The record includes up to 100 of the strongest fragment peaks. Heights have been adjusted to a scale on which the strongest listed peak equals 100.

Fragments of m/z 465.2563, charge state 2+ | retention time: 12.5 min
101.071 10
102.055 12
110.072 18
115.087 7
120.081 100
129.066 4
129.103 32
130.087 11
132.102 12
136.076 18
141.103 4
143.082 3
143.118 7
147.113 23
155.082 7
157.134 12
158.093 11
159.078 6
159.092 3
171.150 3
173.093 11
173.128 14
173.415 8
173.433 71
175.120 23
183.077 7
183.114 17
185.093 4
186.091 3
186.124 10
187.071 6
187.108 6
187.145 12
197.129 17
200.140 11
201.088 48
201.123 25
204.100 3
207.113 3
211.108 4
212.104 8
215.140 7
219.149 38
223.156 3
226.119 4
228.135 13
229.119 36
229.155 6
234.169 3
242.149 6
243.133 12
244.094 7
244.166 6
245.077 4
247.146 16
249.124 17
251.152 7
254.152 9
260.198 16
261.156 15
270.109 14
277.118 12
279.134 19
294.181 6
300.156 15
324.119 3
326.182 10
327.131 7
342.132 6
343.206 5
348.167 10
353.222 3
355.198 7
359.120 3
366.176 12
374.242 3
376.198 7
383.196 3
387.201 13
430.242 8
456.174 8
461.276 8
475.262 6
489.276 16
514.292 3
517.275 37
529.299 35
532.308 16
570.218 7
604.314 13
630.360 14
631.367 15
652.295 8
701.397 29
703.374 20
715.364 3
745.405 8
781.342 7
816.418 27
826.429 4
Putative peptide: IDALSSPAR [secure, 99%]
Modified residues: none
Molecular formula: C39H68N12O14
Monoisotopic mass: 928.4978 Da
Precursor neutral mass: 928.498 Da
Order not shown by the fragments: P7-A8
Matched peaks: {"y1": 175.120, "y3": 343.206, "y4": 430.242, "y5": 517.275, "y6": 630.360, "y7": 701.397, "y8": 816.418, "b2": 229.119, "b3": 300.156, "y1-NH3": 158.093, "y3-NH3": 326.182, "y4-NH3²⁺": 207.113, "b2-H2O": 211.108, "a2": 201.123}

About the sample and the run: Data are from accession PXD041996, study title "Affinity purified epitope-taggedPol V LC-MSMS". Organism: Arabidopsis thaliana. Sample details: strain: T87 cell line; material: cultured cells; genotype: stably expressing 3xFLAG-10xHis-NRPE1 and GFP; extract: anti-FLAG affinity purified Pol V complex; medium: JPL3 medium. The enzyme used for digestion was trypsin. Acquisition details: instrument Q Exactive, fragmentation HCD.